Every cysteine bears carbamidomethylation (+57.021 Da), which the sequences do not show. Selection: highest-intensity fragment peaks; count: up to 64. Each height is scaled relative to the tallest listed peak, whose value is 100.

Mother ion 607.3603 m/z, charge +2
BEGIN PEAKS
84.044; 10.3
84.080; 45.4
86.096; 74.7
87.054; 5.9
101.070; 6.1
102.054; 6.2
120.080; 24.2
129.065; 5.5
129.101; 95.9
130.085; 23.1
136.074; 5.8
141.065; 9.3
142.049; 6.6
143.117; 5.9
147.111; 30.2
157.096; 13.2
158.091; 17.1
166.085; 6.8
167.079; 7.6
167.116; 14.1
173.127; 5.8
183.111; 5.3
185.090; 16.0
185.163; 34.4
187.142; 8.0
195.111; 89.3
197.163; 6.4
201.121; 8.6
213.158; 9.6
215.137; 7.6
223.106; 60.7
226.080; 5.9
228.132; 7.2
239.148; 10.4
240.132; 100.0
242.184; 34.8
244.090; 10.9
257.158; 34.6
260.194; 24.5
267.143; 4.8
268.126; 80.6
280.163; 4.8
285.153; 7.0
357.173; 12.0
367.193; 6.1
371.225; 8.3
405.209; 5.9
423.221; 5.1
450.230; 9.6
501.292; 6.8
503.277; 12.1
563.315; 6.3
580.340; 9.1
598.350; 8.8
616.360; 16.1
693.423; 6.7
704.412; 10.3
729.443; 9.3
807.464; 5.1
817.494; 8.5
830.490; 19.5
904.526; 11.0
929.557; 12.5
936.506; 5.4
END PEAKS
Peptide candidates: no peptide assigned
Observed mass: 1212.706 Da

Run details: Experimental condition: genotype: wild type. The digestion used trypsin. Note that fragmentation was by HCD.